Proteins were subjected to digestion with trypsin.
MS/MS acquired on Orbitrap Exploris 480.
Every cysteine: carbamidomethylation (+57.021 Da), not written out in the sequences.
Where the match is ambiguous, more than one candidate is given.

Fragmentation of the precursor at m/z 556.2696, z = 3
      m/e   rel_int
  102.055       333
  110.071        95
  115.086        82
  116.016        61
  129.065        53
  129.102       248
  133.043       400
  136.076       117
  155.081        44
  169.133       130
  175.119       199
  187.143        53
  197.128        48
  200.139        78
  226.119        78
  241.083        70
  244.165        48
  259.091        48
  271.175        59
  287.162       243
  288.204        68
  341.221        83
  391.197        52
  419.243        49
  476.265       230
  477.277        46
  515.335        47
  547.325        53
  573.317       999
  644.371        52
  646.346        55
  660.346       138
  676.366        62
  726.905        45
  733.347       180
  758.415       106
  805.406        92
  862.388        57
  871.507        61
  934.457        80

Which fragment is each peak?
573.32,y5
133.04,imm. C(cam)
102.06,imm. E
287.16,y5++
476.27,y4
175.12,y1
733.35,y6
136.08,imm. Y
805.41,b7
934.46,b8
200.14,b2
241.08,internal-EE-H2O
288.20,y2
676.37,b6
271.18,b3
862.39,y7
547.33,b5
419.24,y3
259.09,internal-EE
155.08,internal-PG

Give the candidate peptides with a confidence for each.
AKAYLEEECPGMLR
Estimated confidence: 99%